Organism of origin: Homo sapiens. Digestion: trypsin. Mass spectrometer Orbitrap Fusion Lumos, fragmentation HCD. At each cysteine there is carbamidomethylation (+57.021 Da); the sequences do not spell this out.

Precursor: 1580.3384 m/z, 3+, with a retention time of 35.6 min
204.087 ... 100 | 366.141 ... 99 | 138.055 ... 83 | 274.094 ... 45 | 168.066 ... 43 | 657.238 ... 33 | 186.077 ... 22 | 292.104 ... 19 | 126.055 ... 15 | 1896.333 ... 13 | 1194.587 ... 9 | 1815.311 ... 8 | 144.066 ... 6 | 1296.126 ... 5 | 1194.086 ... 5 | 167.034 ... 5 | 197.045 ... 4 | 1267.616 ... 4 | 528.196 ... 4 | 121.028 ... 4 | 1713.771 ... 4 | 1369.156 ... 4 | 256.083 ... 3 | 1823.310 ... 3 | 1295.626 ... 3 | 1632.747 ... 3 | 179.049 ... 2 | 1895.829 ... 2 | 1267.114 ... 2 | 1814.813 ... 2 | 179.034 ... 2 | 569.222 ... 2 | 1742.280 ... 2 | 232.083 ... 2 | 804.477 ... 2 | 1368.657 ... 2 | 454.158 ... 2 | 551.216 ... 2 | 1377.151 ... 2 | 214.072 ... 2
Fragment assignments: no ion series assigned
Top hit: no confident match